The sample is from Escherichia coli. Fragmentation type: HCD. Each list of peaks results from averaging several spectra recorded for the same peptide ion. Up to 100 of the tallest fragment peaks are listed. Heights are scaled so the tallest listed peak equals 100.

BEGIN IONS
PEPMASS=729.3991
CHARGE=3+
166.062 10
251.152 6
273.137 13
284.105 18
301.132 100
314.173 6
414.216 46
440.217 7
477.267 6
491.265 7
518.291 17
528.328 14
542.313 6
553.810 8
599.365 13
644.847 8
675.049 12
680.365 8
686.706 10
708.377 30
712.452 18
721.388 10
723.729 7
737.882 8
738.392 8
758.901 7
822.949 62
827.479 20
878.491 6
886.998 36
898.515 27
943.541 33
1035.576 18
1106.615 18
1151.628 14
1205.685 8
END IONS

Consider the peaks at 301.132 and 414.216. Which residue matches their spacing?
A residue mass of 113.084, that of leucine or isoleucine (L/I), matches the observed gap of 113.084.

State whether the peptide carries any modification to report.
No, none to report.

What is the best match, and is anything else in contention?
YHIKPENVVAHADIAPQRK
Certainty: almost certain

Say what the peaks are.
  251.152 internal HI
  273.137 a2
  301.132 b2
  414.216 b3
  440.217 internal PENV
  491.265 b8^2
  518.291 y9^2
  528.328 y4
  542.313 b4
  553.810 y10^2
  599.365 y5
  644.847 b11^2
  675.049 y18^3
  680.365 b12^2
  712.452 y6
  723.729 precursor-17^3
  737.882 b13^2
  738.392 b13^2 isotope
  822.949 y15^2
  827.479 y7
  886.998 y16^2
  898.515 y8
  943.541 y17^2
  1035.576 y9
  1106.615 y10
  1151.628 b10
  1205.685 y11